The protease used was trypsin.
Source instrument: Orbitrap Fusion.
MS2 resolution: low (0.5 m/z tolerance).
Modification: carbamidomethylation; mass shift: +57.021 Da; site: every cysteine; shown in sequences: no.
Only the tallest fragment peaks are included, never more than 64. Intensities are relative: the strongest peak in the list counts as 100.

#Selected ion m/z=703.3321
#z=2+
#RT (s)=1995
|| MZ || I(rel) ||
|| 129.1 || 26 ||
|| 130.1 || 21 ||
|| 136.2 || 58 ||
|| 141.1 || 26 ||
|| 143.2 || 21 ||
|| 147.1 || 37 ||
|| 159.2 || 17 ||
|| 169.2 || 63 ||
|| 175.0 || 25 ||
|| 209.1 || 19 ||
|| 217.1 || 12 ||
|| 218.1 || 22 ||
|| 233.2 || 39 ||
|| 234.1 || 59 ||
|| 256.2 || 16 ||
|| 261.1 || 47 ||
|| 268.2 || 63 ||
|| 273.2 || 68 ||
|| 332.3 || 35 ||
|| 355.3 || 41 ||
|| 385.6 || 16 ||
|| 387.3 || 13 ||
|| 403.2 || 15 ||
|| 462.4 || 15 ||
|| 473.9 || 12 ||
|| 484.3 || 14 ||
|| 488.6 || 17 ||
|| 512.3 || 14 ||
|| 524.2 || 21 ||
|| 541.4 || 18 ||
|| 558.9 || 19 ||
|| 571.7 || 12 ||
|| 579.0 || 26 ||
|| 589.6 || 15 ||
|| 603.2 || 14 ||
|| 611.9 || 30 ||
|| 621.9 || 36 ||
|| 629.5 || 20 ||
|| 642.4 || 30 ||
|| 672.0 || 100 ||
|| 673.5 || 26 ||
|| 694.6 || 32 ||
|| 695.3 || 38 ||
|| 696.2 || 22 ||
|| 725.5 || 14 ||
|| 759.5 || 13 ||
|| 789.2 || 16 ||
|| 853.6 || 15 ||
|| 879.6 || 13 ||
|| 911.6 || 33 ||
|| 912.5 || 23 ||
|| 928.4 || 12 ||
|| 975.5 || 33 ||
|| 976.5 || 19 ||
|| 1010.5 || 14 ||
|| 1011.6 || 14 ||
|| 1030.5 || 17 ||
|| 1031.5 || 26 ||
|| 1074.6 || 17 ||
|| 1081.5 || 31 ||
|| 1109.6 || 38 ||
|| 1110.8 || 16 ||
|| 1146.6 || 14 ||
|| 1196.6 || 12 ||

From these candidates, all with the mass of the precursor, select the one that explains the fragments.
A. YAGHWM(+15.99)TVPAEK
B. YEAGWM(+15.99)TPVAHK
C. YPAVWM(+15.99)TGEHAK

Final answer: C, YPAVWM(+15.99)TGEHAK. Matched b and y ions per candidate: 2 for A, 3 for B and 13 for C.

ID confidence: high, 99%
Annotated peaks: 129.1 is y_1-18, 147.1 is y_1, 159.2 is immonium W, 218.1 is y_2, 233.2 is a_2, 261.1 is b_2, 332.3 is b_3, 355.3 is y_3, 403.2 is a_4, 484.3 is y_4, 488.6 is y_8(2+), 541.4 is y_5, 621.9 is y_11(2+), 642.4 is y_6, 694.6 is precursor-18(2+), 695.3 is precursor-17(2+), 789.2 is y_7, 975.5 is y_8, 976.5 is y_8+i, 1074.6 is y_9